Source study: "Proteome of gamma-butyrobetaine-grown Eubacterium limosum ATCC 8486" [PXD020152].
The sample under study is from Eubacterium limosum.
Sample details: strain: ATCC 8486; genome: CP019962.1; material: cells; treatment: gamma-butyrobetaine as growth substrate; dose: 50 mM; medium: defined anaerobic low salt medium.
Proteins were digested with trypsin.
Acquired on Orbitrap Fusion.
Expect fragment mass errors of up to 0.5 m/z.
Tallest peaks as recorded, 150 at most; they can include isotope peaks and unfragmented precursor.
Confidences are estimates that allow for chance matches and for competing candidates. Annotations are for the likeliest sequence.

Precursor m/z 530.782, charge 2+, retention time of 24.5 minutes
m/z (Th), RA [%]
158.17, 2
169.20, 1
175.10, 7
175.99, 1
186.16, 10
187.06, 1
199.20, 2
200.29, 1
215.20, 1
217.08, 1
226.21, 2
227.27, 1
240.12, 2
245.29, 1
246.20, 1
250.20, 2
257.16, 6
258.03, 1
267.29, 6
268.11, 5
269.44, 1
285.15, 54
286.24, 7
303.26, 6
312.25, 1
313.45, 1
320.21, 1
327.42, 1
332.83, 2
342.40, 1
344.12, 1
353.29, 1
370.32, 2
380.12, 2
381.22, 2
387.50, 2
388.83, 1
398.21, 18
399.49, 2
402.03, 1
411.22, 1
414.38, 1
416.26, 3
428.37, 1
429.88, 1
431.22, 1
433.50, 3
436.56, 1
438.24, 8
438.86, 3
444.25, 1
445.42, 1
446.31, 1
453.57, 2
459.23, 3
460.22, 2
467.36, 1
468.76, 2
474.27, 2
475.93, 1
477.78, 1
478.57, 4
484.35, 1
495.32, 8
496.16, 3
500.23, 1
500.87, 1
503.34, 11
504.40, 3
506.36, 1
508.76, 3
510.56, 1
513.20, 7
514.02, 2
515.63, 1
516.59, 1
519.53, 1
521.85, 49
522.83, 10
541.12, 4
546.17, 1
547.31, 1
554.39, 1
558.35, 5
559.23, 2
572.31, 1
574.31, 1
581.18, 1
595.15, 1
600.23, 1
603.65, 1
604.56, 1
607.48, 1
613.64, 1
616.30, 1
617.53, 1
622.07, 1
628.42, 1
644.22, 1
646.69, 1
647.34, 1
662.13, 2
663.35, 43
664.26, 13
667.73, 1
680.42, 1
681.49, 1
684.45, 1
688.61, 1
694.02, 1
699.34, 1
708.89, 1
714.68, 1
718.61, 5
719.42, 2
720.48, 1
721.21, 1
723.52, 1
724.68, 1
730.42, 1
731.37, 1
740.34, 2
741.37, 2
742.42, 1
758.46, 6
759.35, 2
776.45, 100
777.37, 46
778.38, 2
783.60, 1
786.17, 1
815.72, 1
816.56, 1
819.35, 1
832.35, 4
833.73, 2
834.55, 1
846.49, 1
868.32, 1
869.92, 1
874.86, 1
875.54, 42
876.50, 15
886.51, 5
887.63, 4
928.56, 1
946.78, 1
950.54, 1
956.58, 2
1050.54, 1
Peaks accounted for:
* 776.45 = y6
* 285.15 = b3
* 521.85 = prec-18(2+)
* 777.37 = y6 iso1
* 663.35 = y5
* 875.54 = y7
* 398.21 = b4 or y3-18
* 876.50 = y7 iso1
* 664.26 = y5 iso1
* 503.34 = y4
* 186.16 = b2
* 175.10 = y1
* 303.26 = y2
* 257.16 = a3
* 267.29 = b3-18
* 886.51 = b8
* 558.35 = b5
* 887.63 = b8 iso1
* 416.26 = y3
* 504.40 = y4 iso1
* 370.32 = a4
* 740.34 = b7-18
* 559.23 = b5 iso1
Likeliest peptide: NAVLC(cam)SIQR
Estimated confidence: very high
Modifications: carbamidomethylation on C5
Elemental formula: C43H77N15O14S
Theoretical neutral mass: 1059.5495 Da
Backbone bonds with an ion: 7 of 8
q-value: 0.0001
Taxon: Eubacterium limosum
Observed mass: 1059.549 Da